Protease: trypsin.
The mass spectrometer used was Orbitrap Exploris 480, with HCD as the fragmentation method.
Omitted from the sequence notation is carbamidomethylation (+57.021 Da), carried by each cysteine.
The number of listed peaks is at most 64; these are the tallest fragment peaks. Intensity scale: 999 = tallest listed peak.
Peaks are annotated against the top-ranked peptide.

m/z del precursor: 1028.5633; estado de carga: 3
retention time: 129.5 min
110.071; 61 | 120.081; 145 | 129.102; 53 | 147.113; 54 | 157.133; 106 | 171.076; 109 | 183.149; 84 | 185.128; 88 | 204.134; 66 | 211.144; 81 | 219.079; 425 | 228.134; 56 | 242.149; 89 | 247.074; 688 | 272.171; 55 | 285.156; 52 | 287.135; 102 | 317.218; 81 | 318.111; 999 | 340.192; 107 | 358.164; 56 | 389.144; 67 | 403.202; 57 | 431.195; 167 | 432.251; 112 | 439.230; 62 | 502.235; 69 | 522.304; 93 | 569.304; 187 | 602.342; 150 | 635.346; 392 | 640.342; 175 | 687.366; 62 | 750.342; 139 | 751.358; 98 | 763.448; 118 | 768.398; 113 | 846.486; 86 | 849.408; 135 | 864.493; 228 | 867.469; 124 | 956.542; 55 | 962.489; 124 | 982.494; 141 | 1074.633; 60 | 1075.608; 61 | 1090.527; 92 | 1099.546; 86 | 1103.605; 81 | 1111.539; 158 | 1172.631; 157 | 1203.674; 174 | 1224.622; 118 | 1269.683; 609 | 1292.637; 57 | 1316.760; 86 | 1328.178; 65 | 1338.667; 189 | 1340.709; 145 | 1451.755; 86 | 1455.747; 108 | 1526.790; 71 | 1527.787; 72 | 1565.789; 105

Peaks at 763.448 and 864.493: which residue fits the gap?
The spacing of 101.045 matches threonine (T), whose residue mass is 101.048.

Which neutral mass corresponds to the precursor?
It is 3082.668 Da, since (m/z − 1.00728) × 3 gives that value.

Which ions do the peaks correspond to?
1269.683,y11
635.346,y11²⁺
864.493,b8
1203.674,b11
1172.631,y10
602.342,b11²⁺
1340.709,y12
750.342,y6
849.408,y7
962.489,y8
763.448,b7
1455.747,y13
157.133,a2
522.304,b5
185.128,b2
846.486,b8-H2O
1316.760,b12
1527.787,y14+i
1526.790,y14
110.071,imm H
1074.633,b10
272.171,y2

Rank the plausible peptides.
1) ALSHILQTPIEILQADAPPIIVGEEYPR - very high

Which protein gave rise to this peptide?
Deubiquitinase OTUD6B (Otud6b, Q8K2H2), residues 234 to 261.

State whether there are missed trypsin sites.
No missed cleavages.

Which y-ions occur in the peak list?
y2, y6, y7, y8, y10, y11, y12, y13 and y14.

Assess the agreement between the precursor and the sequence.
Error -0.7 ppm vs. calculated m/z 1028.5640.